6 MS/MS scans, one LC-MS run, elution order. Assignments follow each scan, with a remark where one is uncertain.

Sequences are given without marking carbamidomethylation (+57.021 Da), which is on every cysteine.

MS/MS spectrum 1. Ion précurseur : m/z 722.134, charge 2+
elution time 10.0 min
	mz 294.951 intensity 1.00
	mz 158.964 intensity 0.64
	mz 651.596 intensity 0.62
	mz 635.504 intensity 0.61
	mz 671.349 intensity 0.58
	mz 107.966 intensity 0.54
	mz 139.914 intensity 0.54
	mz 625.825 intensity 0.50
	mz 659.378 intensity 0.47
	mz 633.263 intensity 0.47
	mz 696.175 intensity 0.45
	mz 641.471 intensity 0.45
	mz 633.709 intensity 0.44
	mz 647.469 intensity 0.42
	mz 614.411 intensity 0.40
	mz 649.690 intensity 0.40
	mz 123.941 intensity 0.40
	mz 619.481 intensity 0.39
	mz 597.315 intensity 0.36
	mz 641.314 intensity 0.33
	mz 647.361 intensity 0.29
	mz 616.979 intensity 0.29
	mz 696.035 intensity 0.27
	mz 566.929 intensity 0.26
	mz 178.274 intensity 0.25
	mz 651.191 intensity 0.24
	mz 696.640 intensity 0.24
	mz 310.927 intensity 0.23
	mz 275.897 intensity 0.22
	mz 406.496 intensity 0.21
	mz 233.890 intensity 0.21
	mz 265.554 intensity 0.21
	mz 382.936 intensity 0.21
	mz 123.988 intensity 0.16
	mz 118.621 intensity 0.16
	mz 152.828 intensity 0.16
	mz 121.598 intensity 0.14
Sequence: no confident match

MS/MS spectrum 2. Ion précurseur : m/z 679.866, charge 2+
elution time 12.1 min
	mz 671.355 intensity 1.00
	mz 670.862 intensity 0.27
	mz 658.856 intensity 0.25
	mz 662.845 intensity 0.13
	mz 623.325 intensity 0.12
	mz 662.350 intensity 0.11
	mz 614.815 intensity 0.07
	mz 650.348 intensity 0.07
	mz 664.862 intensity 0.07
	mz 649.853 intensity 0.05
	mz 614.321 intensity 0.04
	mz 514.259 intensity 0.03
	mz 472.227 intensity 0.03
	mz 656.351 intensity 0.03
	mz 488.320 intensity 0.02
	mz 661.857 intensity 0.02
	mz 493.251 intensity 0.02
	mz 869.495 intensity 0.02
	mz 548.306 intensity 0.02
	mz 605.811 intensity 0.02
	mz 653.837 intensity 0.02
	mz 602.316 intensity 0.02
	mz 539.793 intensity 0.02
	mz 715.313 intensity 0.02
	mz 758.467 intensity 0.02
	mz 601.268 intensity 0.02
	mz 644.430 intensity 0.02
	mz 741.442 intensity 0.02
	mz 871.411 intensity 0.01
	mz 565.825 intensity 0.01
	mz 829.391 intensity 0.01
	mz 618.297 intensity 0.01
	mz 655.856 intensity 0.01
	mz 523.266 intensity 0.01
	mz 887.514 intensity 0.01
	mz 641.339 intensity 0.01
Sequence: NNSRENRRSLL (confident, 99%)
Modifications: none
Formula: C53H95N23O19
Intensity explained: 59%
From protein: Lipopolysaccharide-responsive and beige-like anchor protein (Lrba, Q9ESE1)
Taxon: Mus musculus
Order taken from the database: S3-R4, S9-L10
Peak identities:
472.227: b4
488.320: y4
514.259: b8++
565.825: y9++
601.268: b5
605.811: b10-NH3++
614.321: b10++
644.430: y5
670.862: parent-H2O++
671.355: parent-NH3++
715.313: b6
741.442: y6-NH3
758.467: y6
869.495: y7-H2O
871.411: b7
887.514: y7

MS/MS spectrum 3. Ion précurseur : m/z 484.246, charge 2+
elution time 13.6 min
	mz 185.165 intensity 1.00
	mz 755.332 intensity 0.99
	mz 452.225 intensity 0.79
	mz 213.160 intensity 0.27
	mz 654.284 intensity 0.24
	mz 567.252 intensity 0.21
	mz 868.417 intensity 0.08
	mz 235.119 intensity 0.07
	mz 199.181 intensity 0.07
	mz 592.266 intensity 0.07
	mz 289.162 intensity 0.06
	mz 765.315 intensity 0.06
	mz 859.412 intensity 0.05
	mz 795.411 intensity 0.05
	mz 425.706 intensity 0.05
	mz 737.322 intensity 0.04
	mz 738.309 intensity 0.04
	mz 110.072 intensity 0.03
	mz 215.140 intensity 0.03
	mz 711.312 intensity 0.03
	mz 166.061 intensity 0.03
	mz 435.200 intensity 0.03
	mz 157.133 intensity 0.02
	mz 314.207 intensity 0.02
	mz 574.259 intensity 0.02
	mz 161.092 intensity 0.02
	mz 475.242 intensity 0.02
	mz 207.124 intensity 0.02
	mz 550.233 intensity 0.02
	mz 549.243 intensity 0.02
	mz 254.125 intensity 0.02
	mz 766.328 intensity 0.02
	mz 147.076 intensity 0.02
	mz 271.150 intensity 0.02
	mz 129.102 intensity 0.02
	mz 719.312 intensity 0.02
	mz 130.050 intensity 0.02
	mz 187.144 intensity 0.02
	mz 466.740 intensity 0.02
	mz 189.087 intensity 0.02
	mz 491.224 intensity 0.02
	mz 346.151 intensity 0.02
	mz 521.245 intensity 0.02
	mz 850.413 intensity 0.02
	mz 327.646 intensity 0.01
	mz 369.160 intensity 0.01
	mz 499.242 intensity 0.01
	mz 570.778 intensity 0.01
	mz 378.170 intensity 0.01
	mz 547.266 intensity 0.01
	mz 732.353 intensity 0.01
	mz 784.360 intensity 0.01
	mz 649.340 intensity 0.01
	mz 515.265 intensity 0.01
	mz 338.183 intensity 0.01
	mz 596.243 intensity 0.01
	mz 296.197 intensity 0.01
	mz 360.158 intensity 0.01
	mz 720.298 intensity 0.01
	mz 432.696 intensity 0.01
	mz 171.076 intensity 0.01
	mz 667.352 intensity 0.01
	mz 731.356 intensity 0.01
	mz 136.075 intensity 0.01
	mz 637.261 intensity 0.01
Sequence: VITSDNRY (probable, 95%)
Modifications: none
Formula: C41H66N12O15
Intensity explained: 81%
From protein: Lipopolysaccharide-responsive and beige-like anchor protein (Lrba, Q9ESE1)
Taxon: Mus musculus
Order taken from the database: R7-Y8
Peak identities:
136.075: imm(Y)
161.092: internal-TS-CO
171.076: internal-TS-H2O
185.165: a2
187.144: internal-IT-CO
189.087: internal-TS
213.160: b2
215.140: internal-IT
271.150: internal-NR
296.197: b3-H2O
314.207: b3
327.646: y5++
338.183: y2
369.160: y6-H2O++
378.170: y6++
425.706: y7-H2O++
435.200: y3-NH3
452.225: y3
475.242: parent-H2O++
549.243: y4-H2O
567.252: y4
637.261: y5-NH3
654.284: y5
737.322: y6-H2O
738.309: y6-NH3
755.332: y6
850.413: y7-H2O
868.417: y7

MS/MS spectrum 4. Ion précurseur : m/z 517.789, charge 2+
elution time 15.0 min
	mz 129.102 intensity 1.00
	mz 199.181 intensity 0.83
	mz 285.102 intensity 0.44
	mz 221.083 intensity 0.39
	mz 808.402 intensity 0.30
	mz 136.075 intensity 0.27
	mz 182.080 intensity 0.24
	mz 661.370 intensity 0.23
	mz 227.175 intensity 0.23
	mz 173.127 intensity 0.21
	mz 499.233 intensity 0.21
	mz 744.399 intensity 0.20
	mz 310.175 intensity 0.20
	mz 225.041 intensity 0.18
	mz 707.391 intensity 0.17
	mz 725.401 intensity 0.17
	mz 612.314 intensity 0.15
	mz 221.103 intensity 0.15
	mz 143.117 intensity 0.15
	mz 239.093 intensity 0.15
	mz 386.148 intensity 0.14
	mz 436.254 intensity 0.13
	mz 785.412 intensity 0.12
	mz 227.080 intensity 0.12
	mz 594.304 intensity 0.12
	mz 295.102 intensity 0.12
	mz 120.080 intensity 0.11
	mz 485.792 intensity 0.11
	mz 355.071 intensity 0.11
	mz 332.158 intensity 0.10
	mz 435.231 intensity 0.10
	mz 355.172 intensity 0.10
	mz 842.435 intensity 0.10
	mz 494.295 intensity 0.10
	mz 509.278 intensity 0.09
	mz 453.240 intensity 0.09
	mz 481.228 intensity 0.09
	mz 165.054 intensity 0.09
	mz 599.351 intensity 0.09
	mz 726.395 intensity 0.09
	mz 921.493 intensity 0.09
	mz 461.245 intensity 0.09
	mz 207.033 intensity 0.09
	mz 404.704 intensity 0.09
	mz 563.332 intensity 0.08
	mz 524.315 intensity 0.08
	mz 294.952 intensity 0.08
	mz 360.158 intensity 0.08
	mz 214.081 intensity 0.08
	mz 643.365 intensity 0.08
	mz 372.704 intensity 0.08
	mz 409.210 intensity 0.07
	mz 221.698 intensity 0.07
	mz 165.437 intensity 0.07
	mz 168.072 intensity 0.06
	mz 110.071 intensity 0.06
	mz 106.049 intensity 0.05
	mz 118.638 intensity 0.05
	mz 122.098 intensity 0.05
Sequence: LIM(ox)HTLKY (confident, 99%)
Modifications: oxidation on M3
Formula: C48H79N11O12S
Intensity explained: 44%
From protein: Lipopolysaccharide-responsive and beige-like anchor protein (Lrba, Q9ESE1)
Taxon: Mus musculus
Order taken from the database: none
Peak identities:
110.071: imm(H)
136.075: imm(Y)
182.080: y1
199.181: a2
227.175: b2
310.175: y2
372.704: y6-CH4SO++
386.148: internal-M(ox)HT
404.704: y6++
461.245: y7++
485.792: parent-CH4SO++
499.233: internal-IM(ox)HT
509.278: parent-NH3++
524.315: y4
594.304: b5-H2O
612.314: b5
661.370: y5
707.391: b6-H2O
725.401: b6
744.399: y6-CH4SO
808.402: y6
921.493: y7

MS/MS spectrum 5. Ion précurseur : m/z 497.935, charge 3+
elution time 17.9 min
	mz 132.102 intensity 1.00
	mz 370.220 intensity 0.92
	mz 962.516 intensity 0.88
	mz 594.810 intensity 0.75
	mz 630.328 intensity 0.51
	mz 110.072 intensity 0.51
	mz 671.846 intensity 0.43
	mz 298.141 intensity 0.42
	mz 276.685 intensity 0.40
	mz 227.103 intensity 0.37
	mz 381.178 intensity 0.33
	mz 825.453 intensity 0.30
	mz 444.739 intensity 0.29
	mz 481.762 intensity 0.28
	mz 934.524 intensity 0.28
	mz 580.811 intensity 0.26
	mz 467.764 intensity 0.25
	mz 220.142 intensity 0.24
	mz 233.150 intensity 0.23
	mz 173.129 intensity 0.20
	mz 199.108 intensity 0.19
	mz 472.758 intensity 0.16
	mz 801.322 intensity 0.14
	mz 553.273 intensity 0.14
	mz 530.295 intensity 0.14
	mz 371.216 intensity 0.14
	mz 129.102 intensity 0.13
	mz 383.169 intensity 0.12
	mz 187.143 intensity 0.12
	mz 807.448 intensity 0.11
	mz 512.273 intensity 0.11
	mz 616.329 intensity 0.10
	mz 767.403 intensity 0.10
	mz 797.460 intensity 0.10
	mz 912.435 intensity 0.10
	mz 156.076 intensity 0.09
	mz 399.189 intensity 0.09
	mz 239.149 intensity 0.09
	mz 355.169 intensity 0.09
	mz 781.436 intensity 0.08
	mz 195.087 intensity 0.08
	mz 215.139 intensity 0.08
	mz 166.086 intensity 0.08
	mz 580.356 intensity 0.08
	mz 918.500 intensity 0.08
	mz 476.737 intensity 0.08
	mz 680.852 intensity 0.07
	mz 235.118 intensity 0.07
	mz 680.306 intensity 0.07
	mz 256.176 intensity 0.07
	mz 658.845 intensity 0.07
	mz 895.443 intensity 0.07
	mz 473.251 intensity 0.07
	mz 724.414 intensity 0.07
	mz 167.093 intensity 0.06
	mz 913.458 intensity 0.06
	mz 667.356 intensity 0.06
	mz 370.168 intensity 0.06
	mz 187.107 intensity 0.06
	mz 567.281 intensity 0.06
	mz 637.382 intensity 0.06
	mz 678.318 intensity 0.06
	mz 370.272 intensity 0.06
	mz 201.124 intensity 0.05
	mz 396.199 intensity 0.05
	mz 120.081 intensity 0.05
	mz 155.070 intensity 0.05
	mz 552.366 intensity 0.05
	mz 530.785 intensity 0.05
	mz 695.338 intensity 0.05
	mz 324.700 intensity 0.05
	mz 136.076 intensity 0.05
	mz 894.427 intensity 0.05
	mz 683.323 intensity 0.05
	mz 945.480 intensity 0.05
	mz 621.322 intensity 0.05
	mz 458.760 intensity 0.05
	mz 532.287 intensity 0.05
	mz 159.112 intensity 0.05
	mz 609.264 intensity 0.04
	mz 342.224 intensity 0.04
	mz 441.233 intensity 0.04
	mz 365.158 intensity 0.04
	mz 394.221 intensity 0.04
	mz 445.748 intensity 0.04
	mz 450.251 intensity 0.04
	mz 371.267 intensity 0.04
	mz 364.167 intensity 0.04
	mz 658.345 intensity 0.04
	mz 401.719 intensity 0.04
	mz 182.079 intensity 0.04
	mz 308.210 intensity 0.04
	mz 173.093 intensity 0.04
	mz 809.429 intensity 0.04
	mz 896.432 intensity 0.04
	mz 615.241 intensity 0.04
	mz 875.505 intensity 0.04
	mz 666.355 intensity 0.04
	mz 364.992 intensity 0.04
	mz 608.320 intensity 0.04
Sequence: VRNPLGSTHPEATL (confident, 99%)
Modifications: none
Formula: C64H106N20O21
Intensity explained: 61%
From protein: Lipopolysaccharide-responsive and beige-like anchor protein (Lrba, Q9ESE1)
Taxon: Mus musculus
Order taken from the database: V1-R2, P4-L5, P10-E11
Peak identities:
110.072: imm(H)
120.081: b2-NH3++
132.102: y1
173.093: internal-AT
199.108: internal-PE-CO
215.139: y2-H2O
227.103: internal-PE
233.150: y2
235.118: internal-HP
239.149: b2-NH3
256.176: b2
298.141: internal-PEA
342.224: a3
370.220: b3
383.169: internal-GSTH
399.189: internal-PEAT
472.758: b9-H2O++
473.251: b9-NH3++
481.762: b9++
512.273: y5-H2O
552.366: a5
580.356: b5
594.810: b11++
621.322: b12-H2O++
630.328: b12++
637.382: b6
671.846: b13-H2O++
680.852: b13++
724.414: b7
797.460: a8
807.448: b8-H2O
825.453: b8
894.427: y9-H2O
912.435: y9
934.524: a9
962.516: b9

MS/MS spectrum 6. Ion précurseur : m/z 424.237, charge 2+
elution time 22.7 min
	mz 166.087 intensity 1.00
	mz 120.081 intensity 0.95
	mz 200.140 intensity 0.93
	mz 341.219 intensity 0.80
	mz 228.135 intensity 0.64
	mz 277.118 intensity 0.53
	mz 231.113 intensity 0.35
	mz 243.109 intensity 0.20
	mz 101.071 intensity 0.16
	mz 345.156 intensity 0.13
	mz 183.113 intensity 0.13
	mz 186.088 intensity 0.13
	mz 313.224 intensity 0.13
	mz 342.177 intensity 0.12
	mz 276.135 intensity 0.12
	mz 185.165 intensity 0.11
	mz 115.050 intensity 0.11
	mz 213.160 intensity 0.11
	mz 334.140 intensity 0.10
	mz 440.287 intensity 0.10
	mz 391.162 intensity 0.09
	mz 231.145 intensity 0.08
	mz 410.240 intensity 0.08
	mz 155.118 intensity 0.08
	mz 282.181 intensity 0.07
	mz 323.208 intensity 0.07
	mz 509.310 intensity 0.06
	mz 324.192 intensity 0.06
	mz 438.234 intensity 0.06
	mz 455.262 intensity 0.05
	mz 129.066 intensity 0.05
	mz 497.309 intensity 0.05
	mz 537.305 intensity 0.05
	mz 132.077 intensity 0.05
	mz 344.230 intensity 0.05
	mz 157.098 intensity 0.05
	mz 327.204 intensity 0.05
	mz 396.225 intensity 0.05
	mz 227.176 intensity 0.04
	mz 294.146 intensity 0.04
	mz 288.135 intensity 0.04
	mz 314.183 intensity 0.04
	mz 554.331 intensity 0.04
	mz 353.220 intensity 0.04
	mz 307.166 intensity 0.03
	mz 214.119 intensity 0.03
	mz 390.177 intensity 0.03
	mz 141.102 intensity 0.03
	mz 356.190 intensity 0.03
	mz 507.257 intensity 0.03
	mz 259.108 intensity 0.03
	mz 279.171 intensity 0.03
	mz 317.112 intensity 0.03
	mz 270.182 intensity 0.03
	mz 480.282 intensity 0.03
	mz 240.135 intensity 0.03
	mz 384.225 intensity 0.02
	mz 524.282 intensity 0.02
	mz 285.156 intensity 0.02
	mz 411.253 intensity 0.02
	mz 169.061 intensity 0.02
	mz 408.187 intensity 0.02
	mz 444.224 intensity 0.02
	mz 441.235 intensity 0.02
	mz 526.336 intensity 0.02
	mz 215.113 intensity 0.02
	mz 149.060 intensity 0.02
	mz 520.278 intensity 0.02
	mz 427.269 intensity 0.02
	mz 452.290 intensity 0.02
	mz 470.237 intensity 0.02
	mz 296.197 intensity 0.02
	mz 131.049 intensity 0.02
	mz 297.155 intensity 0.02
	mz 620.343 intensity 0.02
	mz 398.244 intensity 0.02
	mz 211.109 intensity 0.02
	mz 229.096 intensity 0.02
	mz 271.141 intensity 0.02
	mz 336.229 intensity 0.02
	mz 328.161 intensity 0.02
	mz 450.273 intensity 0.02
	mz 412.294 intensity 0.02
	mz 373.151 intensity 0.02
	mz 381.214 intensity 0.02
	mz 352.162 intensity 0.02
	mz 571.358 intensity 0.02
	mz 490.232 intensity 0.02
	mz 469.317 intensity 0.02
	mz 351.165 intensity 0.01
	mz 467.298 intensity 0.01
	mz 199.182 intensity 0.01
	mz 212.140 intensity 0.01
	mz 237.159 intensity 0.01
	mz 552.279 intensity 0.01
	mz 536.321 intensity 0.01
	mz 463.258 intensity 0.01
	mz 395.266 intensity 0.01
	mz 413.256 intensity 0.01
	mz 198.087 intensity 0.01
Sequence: NLLVGGQF (probable, 95%)
Modifications: none
Formula: C39H62N10O11
Intensity explained: 76%
From protein: Lipopolysaccharide-responsive and beige-like anchor protein (Lrba, Q9ESE1)
Taxon: Mus musculus
Order taken from the database: N1-L2
Peak identities:
101.071: imm(Q)
115.050: internal-GG
120.081: imm(F)
157.098: internal-VG
166.087: y1
185.165: internal-LV-CO
186.088: internal-GQ
199.182: internal-LL-CO
200.140: a2
211.109: b2-NH3
213.160: internal-LV
214.119: internal-VGG
227.176: internal-LL
228.135: b2
243.109: internal-GGQ
270.182: internal-LVG
276.135: y2-H2O
277.118: y2-NH3
294.146: y2
313.224: a3
323.208: b3-H2O
324.192: b3-NH3
327.204: internal-LVGG
334.140: y3-NH3
341.219: b3
342.177: internal-VGGQ
351.165: y3
390.177: y4-H2O
391.162: y4-NH3
408.187: y4
412.294: a4
440.287: b4
469.317: a5
480.282: b5-NH3
490.232: y5-NH3
497.309: b5
507.257: y5
526.336: a6
536.321: b6-H2O
537.305: b6-NH3
554.331: b6
620.343: y6

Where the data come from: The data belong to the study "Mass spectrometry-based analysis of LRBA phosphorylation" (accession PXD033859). The sample was taken from Mus musculus. Anti-Myc bead pull-down, SDS-PAGE gel band excision, reduction/alkylation, digestion with trypsin, chymotrypsin or elastase, C18 nanoLC, Orbitrap Fusion Lumos data-dependent MS/MS. Sample conditions: strain: HEK293T; extract: chymotrypsin digest. The proteins underwent chymotrypsin digestion. MS/MS acquired on Orbitrap Fusion Lumos.